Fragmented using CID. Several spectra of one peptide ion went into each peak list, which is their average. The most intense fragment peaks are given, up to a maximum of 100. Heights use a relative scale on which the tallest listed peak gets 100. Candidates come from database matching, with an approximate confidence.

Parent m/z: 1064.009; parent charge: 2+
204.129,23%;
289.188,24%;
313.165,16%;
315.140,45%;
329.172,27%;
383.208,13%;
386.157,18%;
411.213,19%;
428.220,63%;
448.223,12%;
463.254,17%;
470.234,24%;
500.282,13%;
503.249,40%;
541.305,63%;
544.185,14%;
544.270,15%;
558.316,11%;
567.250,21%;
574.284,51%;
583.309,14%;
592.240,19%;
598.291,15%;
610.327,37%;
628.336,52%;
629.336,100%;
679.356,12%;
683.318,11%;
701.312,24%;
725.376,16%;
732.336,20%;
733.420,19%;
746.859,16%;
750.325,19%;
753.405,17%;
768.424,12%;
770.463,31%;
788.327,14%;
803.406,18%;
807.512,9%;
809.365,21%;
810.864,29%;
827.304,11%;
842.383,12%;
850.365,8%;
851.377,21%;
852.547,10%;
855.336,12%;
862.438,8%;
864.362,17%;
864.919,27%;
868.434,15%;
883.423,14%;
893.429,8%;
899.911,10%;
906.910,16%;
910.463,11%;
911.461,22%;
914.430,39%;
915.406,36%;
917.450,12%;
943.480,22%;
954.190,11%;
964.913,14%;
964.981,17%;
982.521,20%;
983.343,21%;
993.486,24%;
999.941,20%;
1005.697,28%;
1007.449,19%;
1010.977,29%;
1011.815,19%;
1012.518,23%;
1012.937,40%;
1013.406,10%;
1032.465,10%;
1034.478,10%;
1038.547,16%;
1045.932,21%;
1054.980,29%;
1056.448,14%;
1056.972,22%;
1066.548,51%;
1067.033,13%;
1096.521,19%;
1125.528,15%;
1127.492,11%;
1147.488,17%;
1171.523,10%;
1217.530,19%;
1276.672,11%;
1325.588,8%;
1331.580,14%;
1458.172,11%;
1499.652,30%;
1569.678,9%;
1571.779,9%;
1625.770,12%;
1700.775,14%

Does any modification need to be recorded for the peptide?
None to report.

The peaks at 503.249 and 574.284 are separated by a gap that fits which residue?
The interval measures 71.035 and matches alanine (A), residue mass 71.037.

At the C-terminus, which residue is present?
Lysine, written K.

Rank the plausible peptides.
1. IWQLSPANADDNEVANANGK | 0.99

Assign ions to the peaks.
y(2) at 204.129, internal-QLS at 329.172, b(3) at 428.220, y(5) at 503.249, b(4) at 541.305, y(6) at 574.284, b(5)-H2O at 610.327, b(5) at 628.336, b(6) at 725.376, y(15)++ at 750.325, b(8)-NH3 at 893.429, b(8) at 910.463, y(19)++ at 1007.449, prec-H2O++ at 1054.980, b(10) at 1096.521, y(12) at 1217.530, b(12) at 1325.588, y(15) at 1499.652

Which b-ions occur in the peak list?
b3, b4, b5, b6, b8, b10 and b12.

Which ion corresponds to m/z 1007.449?
That peak, m/z 1007.449, is y(19)++: the last 19 residues (WQLSPANADDNEVANANGK), charge 2+.